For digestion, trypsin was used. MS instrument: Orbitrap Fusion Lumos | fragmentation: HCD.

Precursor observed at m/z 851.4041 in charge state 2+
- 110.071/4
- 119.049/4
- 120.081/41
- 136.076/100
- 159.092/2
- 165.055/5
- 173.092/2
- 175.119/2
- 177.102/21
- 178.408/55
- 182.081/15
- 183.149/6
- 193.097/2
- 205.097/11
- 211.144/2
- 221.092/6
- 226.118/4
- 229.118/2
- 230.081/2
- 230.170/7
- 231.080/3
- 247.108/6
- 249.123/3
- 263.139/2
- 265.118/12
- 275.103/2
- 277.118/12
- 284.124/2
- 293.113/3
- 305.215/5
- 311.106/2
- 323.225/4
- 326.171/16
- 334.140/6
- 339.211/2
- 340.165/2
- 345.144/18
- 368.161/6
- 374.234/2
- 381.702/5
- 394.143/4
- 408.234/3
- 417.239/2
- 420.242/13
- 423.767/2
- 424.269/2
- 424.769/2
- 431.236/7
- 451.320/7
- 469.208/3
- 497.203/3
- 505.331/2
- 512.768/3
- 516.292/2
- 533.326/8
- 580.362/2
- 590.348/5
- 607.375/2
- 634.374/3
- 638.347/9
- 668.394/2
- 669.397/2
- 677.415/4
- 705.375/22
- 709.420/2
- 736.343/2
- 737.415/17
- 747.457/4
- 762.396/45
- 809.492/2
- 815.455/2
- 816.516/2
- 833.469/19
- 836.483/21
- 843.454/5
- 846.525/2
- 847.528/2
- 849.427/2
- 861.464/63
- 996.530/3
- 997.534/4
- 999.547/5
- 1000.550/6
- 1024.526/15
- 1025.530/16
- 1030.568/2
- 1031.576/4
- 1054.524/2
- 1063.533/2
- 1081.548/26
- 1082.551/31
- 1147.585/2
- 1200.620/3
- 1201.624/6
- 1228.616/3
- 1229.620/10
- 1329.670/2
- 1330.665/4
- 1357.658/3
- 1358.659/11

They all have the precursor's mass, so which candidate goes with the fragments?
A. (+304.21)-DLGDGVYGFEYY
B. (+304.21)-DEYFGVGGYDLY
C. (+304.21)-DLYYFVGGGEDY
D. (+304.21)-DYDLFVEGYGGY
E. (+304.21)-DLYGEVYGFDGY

Choice A ((+304.21)-DLGDGVYGFEYY).

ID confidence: 99%
Assigned peaks:
imm(F): 120.081
imm(Y): 136.076
int(GF-CO): 177.102
y_1: 182.081
int(YG-CO): 193.097
int(GF): 205.097
int(YG): 221.092
int(FE-CO): 249.123
int(VY): 263.139
int(EY-CO): 265.118
int(EY-H2O): 275.103
int(FE): 277.118
int(EY): 293.113
whole tag: 305.215
int(GFE): 334.140
y_2: 345.144
int(YGF): 368.161
b_1: 420.242
int(YGFE): 497.203
a_2: 505.331
b_2: 533.326
b_3: 590.348
b_4: 705.375
b_5: 762.396
a_6: 833.469
b_6-H2O: 843.454
b_6: 861.464
a_7: 996.530
b_7: 1024.526
b_7 M+1: 1025.530
b_8-H2O: 1063.533
b_8: 1081.548
b_8 M+1: 1082.551
a_9: 1200.620
b_9: 1228.616
a_10: 1329.670
b_10: 1357.658